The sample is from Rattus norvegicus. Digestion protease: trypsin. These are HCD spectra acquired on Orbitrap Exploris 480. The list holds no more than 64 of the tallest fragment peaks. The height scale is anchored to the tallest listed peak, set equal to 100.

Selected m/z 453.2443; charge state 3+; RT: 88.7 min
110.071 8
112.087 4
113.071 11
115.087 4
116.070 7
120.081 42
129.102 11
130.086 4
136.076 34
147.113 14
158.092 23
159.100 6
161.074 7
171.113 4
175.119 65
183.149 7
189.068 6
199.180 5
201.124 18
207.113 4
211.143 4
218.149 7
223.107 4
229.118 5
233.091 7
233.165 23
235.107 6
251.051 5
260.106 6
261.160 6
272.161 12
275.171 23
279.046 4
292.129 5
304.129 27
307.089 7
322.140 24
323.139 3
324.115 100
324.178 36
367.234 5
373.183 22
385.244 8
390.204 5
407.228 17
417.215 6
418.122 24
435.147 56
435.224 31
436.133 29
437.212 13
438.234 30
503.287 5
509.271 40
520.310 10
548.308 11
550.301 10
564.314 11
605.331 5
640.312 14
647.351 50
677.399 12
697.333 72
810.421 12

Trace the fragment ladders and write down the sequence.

The 3+ precursor ion, m/z 453.2443, has neutral mass 1356.711 Da.

y series, C-terminal end first, starting from the mass of water plus a proton (19.018):
y1 147.113: +128.095 = K
y2 218.149: +71.036 = A
y3 275.171: +57.022 = G
y4 438.234: +163.063 = Y
y5 509.271: +71.037 = A
y6 640.312: +131.041 = M
y7 697.333: +57.021 = G
y8 810.421: +113.088 = L/I
Remaining mass between the last y ion and MH+: 547.30 = an unassigned stretch

b series, N-terminal residue first, counted from a proton (1.007):
b? 322.140: +321.133 = an unassigned stretch
b? 435.224: +113.084 = L/I
b? 548.308: +113.084 = L/I

These steps get as far as <gap 321.133>LLLGMAYGAK, leaving the gaps open. Read L as L or I.

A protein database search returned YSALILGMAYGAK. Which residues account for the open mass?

Gap 321.133 -> YSA (321.132)
Calculated mass 1356.711 Da; observed 1356.711 Da.

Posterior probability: 0.99
Fragment assignments: y1-H2O 129.102 | y1-NH3 130.086 | imm Y 136.076 | y1 147.113 | y2-NH3 201.124 | y2 218.149 | a2 223.107 | b2-H2O 233.091 | int. GMA 260.106 | int. SAL 272.161 | y3 275.171 | int. AYG 292.129 | b3-H2O 304.129 | b3 322.140 | int. SALI 385.244 | a4 407.228 | b4-H2O 417.215 | b4 435.224 | y4 438.234 | y5 509.271 | a5 520.310 | b5 548.308 | y6 640.312 | y7 697.333 | y8 810.421